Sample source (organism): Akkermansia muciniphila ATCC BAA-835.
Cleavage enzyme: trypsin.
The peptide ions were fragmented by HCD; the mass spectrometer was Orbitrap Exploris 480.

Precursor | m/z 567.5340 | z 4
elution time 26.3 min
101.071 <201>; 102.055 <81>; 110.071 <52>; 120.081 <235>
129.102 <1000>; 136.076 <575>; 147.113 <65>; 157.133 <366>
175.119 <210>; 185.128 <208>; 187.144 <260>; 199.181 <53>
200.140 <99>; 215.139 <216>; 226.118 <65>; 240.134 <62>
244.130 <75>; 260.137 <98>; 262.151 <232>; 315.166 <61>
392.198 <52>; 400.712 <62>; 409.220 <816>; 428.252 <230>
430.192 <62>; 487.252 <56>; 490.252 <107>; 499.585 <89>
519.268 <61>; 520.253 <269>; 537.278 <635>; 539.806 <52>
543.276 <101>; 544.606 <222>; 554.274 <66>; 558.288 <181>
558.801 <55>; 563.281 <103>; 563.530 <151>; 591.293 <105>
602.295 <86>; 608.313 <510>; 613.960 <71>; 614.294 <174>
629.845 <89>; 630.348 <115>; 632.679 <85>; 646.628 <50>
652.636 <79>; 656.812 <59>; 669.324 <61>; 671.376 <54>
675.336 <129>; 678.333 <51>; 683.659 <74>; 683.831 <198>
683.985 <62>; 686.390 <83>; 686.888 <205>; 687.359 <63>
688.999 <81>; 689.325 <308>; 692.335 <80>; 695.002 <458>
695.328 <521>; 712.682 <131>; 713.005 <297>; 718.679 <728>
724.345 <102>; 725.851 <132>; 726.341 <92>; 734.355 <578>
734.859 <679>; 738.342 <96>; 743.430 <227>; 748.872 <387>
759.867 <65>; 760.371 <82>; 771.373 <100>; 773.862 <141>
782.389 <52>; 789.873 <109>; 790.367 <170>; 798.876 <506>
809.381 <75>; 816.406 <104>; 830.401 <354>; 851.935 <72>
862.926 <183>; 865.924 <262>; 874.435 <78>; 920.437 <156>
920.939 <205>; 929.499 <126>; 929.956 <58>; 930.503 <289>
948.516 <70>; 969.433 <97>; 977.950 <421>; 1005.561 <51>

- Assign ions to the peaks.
  175.119	y1
262.151	y2
409.220	y3
537.278	y4
608.313	y5
771.373	y6
602.295	y9^2
683.831	y10^2
734.355	y11^2
798.876	y12^2
862.926	y13^2
920.437	y14^2
613.960	y14^3
977.950	y15^2
695.002	y16^3
718.679	y17^3
185.128	b2
428.252	b4
543.276	b5
671.376	b6
400.712	b7^2
675.336	b11^2
748.872	b12^2
499.585	b12^3
830.401	b13^2
865.924	b14^2
929.956	b15^2
669.324	b16^3
519.268	y4-H2O
520.253	y4-NH3
260.137	y4-H2O^2
591.293	y5-NH3
789.873	y12-H2O^2
790.367	y12-NH3^2
969.433	y15-NH3^2
920.939	b15-H2O^2
157.133	a2
563.281	precursor-NH3^4
200.140	AK internal
244.130	KD internal
315.166	AKD internal
430.192	AKDD internal
487.252	KDDK internal
101.071	imm(Q)
102.055	imm(E)
120.081	imm(F)
136.076	imm(Y)
563.530	precursor-NH3^4+i
734.859	y11^2+i

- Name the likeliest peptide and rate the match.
  LAKDDKETYREFYAQFSR (confidence 0.99)

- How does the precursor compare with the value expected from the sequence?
  Using the theoretical m/z of 567.5327, one obtains an error of +2.2 ppm.

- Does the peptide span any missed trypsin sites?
  The count is 3, after K3, K6 and R10.